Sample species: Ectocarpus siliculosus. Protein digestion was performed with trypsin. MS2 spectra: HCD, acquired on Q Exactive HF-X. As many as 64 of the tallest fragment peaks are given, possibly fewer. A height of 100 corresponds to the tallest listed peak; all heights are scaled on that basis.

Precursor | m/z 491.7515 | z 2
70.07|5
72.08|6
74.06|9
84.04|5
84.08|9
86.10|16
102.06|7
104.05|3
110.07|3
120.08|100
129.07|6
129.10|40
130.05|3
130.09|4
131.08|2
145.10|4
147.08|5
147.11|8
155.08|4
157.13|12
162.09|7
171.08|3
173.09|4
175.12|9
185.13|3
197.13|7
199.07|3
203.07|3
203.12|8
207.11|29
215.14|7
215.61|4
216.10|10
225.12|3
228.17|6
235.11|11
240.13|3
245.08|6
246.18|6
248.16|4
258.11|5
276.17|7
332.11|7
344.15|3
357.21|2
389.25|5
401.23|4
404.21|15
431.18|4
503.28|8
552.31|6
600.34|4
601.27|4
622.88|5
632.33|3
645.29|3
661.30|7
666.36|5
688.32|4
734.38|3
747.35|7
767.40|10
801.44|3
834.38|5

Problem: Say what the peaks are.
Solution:
  175.12 y1
  276.17 y2
  389.25 y3
  552.31 y4
  666.36 y5
  767.40 y6
  216.10 b2
  199.07 b2-NH3
  74.06 a1
  86.10 immonium L/I

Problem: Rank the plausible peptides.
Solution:
1. TNTNYITR, 0.99

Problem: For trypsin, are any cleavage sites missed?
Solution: The peptide contains none.

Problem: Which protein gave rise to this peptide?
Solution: Sugar phosphate transporter domain-containing protein (Esi_0154_0044, D7FL66), residues 135 to 142.

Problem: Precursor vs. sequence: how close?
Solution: The theoretical m/z is 491.7513, which gives an error of +0.5 ppm.